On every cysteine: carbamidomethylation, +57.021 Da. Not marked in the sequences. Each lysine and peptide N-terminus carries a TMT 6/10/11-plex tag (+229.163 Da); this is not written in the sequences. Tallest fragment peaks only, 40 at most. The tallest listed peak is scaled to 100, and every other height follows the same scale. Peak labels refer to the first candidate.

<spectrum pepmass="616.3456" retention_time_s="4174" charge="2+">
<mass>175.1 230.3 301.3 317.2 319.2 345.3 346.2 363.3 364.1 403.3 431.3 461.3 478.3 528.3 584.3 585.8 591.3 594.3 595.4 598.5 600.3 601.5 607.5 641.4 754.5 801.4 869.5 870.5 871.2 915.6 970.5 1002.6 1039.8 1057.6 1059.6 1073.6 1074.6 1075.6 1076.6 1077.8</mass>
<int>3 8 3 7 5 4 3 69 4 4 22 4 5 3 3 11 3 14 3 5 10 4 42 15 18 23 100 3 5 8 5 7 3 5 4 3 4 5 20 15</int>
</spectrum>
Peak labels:
- b6, 869.5
- y3, 363.3
- precursor-H2O++, 607.5
- y7, 801.4
- b2, 431.3
- b5, 754.5
- b4, 641.4
- y8, 915.6
- b1, 317.2
- b8, 1057.6
- b7, 970.5
- y4, 478.3
- y3-H2O, 345.3
- a2, 403.3
- y3 13C, 364.1
- y4-NH3, 461.3
- y5, 591.3
- b3, 528.3
- y1, 175.1
- b6 13C, 870.5
What it could be:
* SNPLLDTSR - very high
Formula: C49[13C]4H91N14[15N]O18
Precursor mass error: -0.4 ppm
Intensity explained: 72%
Bond coverage: 8 of 8
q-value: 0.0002
Species: Paratrimastix pyriformis
Measured neutral mass: 1230.677 Da
Residues the ladder does not order: none

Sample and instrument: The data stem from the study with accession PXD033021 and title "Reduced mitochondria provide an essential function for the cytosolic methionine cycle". The analysed material came from Paratrimastix pyriformis. The study maps the subcellular proteome of the free-living anaerobic flagellate Paratrimastix pyriformis, which has reduced mitochondria, using LOPIT. Differential centrifugation fractions were TMT-labelled, pooled into one multiplex and split into high-pH reversed-phase fractions, to assign proteins to organelles including those of one-carbon folate metabolism. Sample conditions: material: cells; tmt channels: differential centrifugation subcellular fractions (LOPIT). Digestion enzyme: trypsin. The spectra come from Orbitrap Fusion, and fragmentation was by CID. The fragment scans are low resolution (about ±0.5 m/z).